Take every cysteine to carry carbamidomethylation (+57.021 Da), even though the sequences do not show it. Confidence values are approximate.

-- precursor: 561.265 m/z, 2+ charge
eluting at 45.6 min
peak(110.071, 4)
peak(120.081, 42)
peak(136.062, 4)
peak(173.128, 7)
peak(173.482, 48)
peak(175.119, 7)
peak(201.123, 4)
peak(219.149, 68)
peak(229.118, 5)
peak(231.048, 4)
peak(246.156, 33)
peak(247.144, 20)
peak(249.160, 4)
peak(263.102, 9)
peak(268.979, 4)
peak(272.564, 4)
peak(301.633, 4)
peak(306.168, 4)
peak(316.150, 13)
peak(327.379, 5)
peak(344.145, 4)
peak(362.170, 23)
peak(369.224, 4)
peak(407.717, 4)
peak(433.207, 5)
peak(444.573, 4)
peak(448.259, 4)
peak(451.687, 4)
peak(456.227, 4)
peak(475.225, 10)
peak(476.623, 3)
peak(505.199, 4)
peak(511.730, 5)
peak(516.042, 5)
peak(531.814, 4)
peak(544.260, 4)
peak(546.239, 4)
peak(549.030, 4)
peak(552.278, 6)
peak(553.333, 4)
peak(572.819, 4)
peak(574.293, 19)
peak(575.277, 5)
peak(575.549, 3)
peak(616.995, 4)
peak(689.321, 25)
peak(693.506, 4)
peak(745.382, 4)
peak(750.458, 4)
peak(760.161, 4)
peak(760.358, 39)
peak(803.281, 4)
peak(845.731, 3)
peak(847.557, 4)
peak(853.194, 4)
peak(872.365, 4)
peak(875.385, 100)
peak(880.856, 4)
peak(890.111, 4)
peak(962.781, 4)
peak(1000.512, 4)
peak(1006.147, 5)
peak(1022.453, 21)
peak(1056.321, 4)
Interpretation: VFDADVNDAR
Probability: 0.99
Modifications: none
Calculated mass: 1120.5149 Da
Share of listed intensity explained: 63%
Bonds covered: 8 of 9
Protein's organism: Chlamydomonas reinhardtii
Order not fixed by the main ion series: N7-D8
Interpreted peaks:
y1+ +R	175.119
y2+ +A	246.156
y4+ +ND	475.225
y5+ +V	574.293
y6+ +D	689.321
y7+ +A	760.358
y8+ +D	875.385
y9+ +F	1022.453
y9++	511.730
b2+ +VF	247.144
b3+ +D	362.170
b4+ +A	433.207
a2+	219.149
internal-FD	263.102
immonium F	120.081

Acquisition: The sample was taken from Chlamydomonas reinhardtii. Conditions of this sample: material: soluble secretome of mating gametes; extract: SDS-PAGE gel slice, tryptic digest. For digestion, trypsin was used. Fragment spectra were generated by HCD and measured on Orbitrap Fusion.